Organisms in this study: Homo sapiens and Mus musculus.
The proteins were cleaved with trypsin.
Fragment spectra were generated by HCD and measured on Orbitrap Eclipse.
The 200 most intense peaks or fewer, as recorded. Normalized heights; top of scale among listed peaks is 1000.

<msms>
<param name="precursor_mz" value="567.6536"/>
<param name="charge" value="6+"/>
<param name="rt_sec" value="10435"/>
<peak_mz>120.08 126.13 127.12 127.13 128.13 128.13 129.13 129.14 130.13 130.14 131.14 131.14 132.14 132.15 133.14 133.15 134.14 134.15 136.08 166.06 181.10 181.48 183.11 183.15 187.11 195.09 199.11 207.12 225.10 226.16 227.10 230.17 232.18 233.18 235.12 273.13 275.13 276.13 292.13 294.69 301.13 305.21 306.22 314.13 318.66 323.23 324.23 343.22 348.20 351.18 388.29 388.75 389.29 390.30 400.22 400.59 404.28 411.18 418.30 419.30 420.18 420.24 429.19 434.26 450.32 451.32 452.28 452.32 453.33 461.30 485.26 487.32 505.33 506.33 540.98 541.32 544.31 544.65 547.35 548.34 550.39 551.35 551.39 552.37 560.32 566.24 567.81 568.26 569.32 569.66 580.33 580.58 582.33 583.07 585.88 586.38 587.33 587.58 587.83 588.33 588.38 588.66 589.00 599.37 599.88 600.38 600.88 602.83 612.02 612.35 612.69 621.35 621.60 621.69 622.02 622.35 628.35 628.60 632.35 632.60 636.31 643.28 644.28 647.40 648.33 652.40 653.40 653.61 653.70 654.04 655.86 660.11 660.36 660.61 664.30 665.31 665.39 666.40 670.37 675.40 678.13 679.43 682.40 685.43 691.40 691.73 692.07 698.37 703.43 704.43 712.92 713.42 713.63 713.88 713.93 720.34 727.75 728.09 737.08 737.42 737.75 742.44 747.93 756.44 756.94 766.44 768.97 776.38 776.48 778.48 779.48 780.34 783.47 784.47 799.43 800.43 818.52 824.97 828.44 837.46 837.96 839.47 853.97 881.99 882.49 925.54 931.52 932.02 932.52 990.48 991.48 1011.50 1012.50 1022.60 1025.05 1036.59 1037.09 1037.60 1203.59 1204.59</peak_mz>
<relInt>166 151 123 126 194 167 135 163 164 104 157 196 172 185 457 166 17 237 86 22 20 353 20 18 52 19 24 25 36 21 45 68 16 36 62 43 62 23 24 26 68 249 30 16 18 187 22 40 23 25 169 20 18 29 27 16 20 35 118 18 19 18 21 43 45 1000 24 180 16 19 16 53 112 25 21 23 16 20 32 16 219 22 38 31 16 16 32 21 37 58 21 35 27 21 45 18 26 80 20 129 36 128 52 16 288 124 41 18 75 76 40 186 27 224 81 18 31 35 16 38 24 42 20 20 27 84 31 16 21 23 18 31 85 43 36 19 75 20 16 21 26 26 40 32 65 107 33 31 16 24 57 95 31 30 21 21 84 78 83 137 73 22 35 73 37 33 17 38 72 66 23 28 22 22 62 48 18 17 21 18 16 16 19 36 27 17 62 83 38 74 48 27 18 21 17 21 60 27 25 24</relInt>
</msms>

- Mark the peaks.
  451.32 y1; 226.16 y1++; 550.39 y2; 418.30 b1; 505.33 b2; 652.40 b3; 766.44 b4; 599.88 b5++; 712.92 b7++; 756.44 b8++; 824.97 b9++; 569.32 b10+++; 881.99 b11++; 588.33 b11+++; 931.52 b12++; 621.35 b12+++; 653.70 b13+++; 1036.59 b14++; 691.40 b14+++; 737.08 b15+++; 647.40 y3-H2O; 839.47 y12-H2O++; 487.32 b2-H2O; 390.30 a1; 195.09 int(HG); 199.11 int(PE-CO); 225.10 int(SH); 227.10 int(PE); 273.13 int(HY-CO); 275.13 int(HH); 292.13 int(YQ); 301.13 int(HY); 314.13 int(PES); 348.20 int(PIH); 351.18 int(HGGV); 429.19 int(HYQ); 485.26 int(PIHH); 566.24 int(HHYQ); 648.33 int(PIHHY); 776.38 int(PIHHYQ); 120.08 F immonium; 136.08 Y immonium; 305.21 intact tag; 126.13 reporter ion; 127.12 reporter ion; 127.13 reporter ion; 128.13 reporter ion; 128.13 reporter ion; 129.13 reporter ion; 129.14 reporter ion; 130.13 reporter ion; 130.14 reporter ion; 131.14 reporter ion; 131.14 reporter ion; 132.14 reporter ion; 132.15 reporter ion; 133.14 reporter ion; 133.15 reporter ion; 134.14 reporter ion; 134.15 reporter ion; 276.13 int(HH) iso1; 306.22 intact tag iso1; 419.30 b1 iso1; 452.32 y1 iso1; 453.33 y1 iso2; 506.33 b2 iso1; 551.39 y2 iso1; 569.66 b10+++ iso1; 588.66 b11+++ iso1; 589.00 b11+++ iso2; 600.38 b5++ iso1; 600.88 b5++ iso2; 621.69 b12+++ iso1; 622.02 b12+++ iso2; 622.35 b12+++ iso3; 653.40 b3 iso1; 654.04 b13+++ iso1; 691.73 b14+++ iso1; 692.07 b14+++ iso2; 713.42 b7++ iso1; 713.93 b7++ iso2; 737.42 b15+++ iso1; 737.75 b15+++ iso2; 756.94 b8++ iso1; 882.49 b11++ iso1; 932.02 b12++ iso1; 932.52 b12++ iso2

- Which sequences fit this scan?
    [TMTpro]-ISFNK[TMTpro]PESHGGVPIHHYQVDVK[TMTpro]	99%